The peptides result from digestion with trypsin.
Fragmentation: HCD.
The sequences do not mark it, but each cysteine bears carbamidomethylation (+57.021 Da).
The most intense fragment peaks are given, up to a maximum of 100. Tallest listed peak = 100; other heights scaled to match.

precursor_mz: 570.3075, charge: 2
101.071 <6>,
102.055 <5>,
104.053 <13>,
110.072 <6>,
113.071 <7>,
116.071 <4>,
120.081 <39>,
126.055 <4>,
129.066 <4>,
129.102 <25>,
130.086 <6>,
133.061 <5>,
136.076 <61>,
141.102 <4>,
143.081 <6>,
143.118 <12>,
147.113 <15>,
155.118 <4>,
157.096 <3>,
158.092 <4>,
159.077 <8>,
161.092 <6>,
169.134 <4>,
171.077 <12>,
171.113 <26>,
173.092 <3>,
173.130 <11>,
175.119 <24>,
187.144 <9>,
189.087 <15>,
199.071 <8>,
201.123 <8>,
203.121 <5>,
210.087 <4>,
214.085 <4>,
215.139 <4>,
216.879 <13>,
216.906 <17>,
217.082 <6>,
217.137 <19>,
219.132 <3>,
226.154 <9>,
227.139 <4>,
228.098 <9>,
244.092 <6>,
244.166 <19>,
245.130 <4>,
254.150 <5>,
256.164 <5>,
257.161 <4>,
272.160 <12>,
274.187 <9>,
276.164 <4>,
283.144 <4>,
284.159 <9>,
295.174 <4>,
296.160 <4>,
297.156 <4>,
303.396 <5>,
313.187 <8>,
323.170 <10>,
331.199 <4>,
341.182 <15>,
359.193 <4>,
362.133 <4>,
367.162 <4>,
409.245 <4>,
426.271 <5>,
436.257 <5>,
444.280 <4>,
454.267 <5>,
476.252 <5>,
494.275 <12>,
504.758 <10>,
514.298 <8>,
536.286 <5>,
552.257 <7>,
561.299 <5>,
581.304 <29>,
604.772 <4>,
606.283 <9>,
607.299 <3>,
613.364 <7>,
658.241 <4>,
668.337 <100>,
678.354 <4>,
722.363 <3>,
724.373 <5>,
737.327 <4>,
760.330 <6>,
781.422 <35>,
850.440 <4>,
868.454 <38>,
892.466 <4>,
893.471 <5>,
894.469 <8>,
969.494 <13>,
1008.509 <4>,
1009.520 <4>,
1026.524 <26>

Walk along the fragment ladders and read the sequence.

Precursor m/z 570.3075, charge 2+, neutral mass 1138.600 Da.

y ladder, read from the C-terminal end, beginning with water plus a proton (19.018):
y1 175.119: +156.101 = R
y2 274.187: +99.068 = V
y4 494.275: +220.088 = a gap that may be G + Y (this step gives no order)
y5 581.304: +87.029 = S
y6 668.337: +87.033 = S
y7 781.422: +113.085 = L/I
y8 868.454: +87.032 = S
y9 969.494: +101.040 = T
y10 1026.524: +57.030 = G
MH+ - last y ion: 113.08 = L/I

b-ion ladder, read starting at the N-terminus, from a single proton (1.007):
b2 171.113: +170.106 = a gap that may be A + V, or G + L/I (this step gives no order)
b3 272.160: +101.047 = T
b4 359.193: +87.033 = S

Combined: LGTSLSS[220.088 Da]VR. These steps give only the mass of each gap. Each L may be isoleucine.

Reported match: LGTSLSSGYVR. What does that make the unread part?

GY weighs 220.085, for the gap of 220.088.
The whole peptide comes to 1138.598 Da, against 1138.600 measured.

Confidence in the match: 99%
Peak labels:
y6: 668.337
Imm-Y: 136.076
y8: 868.454
y7: 781.422
y5: 581.304
y10: 1026.524
b2: 171.113
y1: 175.119
a3: 244.166
int. TS: 189.087
b4-H2O: 341.182
y9: 969.494
a2: 143.118
y4: 494.275
b3: 272.160
int. TS-H2O: 171.077
int. SL-CO: 173.130
y10-H2O++: 504.758
y2: 274.187
int. SL: 201.123
int. GT: 159.077
int. TS-CO: 161.092
y9-H2O++: 476.252
b3-H2O: 254.150
parent-H2O++: 561.299
b5-H2O: 454.267
y1-NH3: 158.092
y2-NH3: 257.161
b4: 359.193
y10-H2O 13C: 1009.520
y10-H2O: 1008.509
y8-H2O: 850.440
a4: 331.199